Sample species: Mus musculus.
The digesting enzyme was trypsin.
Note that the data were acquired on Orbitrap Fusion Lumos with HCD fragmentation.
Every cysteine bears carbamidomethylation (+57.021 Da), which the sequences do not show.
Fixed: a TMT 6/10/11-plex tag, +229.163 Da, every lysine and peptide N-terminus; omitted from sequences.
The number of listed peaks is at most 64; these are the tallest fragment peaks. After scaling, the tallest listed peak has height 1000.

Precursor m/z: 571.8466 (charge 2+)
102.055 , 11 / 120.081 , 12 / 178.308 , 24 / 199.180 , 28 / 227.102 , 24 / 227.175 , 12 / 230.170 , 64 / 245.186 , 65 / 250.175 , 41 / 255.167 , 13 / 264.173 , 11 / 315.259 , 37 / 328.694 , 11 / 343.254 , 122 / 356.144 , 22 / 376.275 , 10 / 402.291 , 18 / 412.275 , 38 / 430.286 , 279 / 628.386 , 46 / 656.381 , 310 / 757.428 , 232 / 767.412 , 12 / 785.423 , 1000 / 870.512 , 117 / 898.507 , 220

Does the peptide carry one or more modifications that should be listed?
None.

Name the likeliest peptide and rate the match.
LSPEELLL
Match confidence: high

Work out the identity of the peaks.
102.055 = immonium E, 227.102 = internal-PE, 227.175 = y2-H2O, 230.170 = tag ion, 245.186 = y2, 315.259 = a1, 343.254 = b1, 356.144 = internal-PEE, 402.291 = a2, 412.275 = b2-H2O, 430.286 = b2, 628.386 = a4, 656.381 = b4, 757.428 = a5, 767.412 = b5-H2O, 785.423 = b5, 870.512 = a6, 898.507 = b6

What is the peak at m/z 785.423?
Peak m/z 785.423 -> b5: the first 5 residues (LSPEE), charge 1+.

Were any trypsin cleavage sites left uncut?
None present.

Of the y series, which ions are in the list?
y2.

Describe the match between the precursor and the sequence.
Expected m/z 571.8471; deviation -0.9 ppm.